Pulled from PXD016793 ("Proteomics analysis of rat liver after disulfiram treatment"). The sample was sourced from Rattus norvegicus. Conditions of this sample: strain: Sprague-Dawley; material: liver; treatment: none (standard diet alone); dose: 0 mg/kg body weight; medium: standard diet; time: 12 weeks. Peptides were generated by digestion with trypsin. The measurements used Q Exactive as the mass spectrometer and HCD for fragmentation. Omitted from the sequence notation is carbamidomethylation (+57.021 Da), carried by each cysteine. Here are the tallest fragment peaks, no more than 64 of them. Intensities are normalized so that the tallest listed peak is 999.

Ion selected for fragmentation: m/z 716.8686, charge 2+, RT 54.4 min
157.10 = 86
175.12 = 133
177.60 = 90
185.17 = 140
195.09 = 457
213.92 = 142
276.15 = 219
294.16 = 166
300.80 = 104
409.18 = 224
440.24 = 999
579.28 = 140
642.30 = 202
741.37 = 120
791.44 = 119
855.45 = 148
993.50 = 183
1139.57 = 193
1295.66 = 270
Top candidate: HGVDGILVSN[Deamidated]HGAR 99%
PTMs: deamidation on N10
Share of listed intensity explained: 85%
Bonds covered: 9 of 13
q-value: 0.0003
From protein: 2-Hydroxyacid oxidase 1 (Hao1, B0BNF9)
Location: 250-263
Taxon: Rattus norvegicus
Neutral mass: 1431.723 Da
Fragment matches: 157.10 internal-GV | 175.12 y1 | 195.09 b2 | 276.15 b3-H2O | 294.16 b3 | 409.18 b4 | 440.24 y4 | 579.28 b6 | 642.30 y6 | 741.37 y7 | 791.44 b8 | 993.50 b10 | 1139.57 y11 | 1295.66 y13